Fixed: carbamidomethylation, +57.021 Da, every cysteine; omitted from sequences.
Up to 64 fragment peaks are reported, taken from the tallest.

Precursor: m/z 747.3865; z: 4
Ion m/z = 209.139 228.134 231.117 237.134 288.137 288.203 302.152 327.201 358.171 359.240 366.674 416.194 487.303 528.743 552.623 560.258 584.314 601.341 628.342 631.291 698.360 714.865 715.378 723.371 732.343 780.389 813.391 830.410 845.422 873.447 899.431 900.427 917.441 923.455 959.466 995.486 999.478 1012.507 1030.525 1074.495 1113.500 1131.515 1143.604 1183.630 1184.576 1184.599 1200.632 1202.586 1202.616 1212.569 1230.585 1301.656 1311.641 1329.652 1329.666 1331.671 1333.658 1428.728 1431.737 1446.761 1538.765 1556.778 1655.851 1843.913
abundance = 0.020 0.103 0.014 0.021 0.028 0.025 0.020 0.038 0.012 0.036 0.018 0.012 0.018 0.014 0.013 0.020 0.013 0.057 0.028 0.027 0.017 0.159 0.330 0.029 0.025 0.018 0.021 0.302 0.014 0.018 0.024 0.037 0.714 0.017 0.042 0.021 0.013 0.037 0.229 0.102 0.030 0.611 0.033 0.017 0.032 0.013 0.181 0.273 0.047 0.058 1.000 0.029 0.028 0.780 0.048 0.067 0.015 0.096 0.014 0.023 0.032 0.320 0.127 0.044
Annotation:
ion	m/z
y2	288.203
y3	359.240
y4	487.303
y5	601.341
y6	715.378
y7	830.410
y8	917.441
y9	1030.525
y10	1143.604
y11	1200.632
y12	1331.671
b2	237.134
b5	560.258
b6	631.291
b7	732.343
b7++	366.674
b8	845.422
b9	959.466
b10	1074.495
b11	1131.515
b12	1230.585
b13	1329.652
b14	1428.728
b14++	714.865
b15	1556.778
b16	1655.851
b16+++	552.623
b18	1843.913
y5-NH3	584.314
y6-NH3	698.360
y7-NH3	813.391
y8-H2O	899.431
y9-H2O	1012.507
b10-H2O++	528.743
b11-H2O	1113.500
b12-H2O	1212.569
b13-H2O	1311.641
b15-H2O	1538.765
b23-H2O++	1184.599
a2	209.139
a12	1202.586
a13	1301.656
LN internal	228.134
VM internal	231.117
VMG internal	288.137
MGL internal	302.152
VVQ internal	327.201
QVMG internal	416.194
Peptide call: HVDAHATLNDGVVVQVMGLLSN(deam)NNQALR [good, 95%]
Modified residues: deamidation on N22
Formula: C126H208N40O42S
Precursor error: +2.6 ppm
Share of listed intensity explained: 94%
Bond coverage: 23 of 27
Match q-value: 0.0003

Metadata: Sample organism: Rattus norvegicus. The sample: material: bone marrow mesenchymal stem cells (lysate); pull-down: anti-IPO7 antibody; extract: immunoprecipitate. The protein sample was treated with trypsin for digestion. Spectra were acquired on Q Exactive. The software merged each recognised isotope cluster into one peak at charge 1.